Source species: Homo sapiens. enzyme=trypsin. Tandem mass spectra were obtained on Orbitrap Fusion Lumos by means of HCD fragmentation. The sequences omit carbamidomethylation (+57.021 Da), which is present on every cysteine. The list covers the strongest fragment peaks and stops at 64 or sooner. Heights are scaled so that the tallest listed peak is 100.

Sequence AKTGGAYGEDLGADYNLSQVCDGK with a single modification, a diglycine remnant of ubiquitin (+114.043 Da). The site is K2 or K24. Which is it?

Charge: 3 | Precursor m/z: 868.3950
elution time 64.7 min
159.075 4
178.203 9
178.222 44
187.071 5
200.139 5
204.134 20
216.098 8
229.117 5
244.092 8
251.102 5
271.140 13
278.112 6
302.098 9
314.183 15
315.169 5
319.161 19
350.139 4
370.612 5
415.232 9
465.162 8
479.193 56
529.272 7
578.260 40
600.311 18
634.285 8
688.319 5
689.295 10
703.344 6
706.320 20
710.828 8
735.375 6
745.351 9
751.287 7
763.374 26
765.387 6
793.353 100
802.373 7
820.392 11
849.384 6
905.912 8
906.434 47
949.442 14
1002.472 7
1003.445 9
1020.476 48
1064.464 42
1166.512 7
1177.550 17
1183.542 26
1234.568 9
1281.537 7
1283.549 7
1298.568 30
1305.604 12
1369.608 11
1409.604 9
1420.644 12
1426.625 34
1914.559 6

Evidence: y4 at 479.193, y7 at 793.353 and y8 at 906.434. Fits K2. Does not fit K24. With the modification at K2, the peptide reads AK[+114.0429]TGGAYGEDLGADYNLSQVCDGK.

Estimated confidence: very high
Fragment ions: 159.075 int(TG), 187.071 int(GE), 204.134 y2, 216.098 int(SQ), 229.117 int(DL), 244.092 int(GAD), 278.112 int(YN), 302.098 int(GED), 314.183 b2, 315.169 int(NLS), 319.161 y3, 415.232 b3, 465.162 int(YGED), 479.193 y4, 529.272 b5, 578.260 y5, 600.311 b6, 689.295 y6-17, 706.320 y6, 710.828 b14^2, 735.375 a7, 763.374 b7, 793.353 y7, 820.392 b8, 849.384 b16^2, 905.912 b17^2, 906.434 y8, 949.442 b9, 1002.472 y9-18, 1003.445 y9-17, 1020.476 y9, 1064.464 b10, 1166.512 y10-17, 1177.550 b11, 1183.542 y10, 1234.568 b12, 1281.537 y11-17, 1298.568 y11, 1305.604 b13, 1369.608 y12, 1409.604 y13-17, 1420.644 b14, 1426.625 y13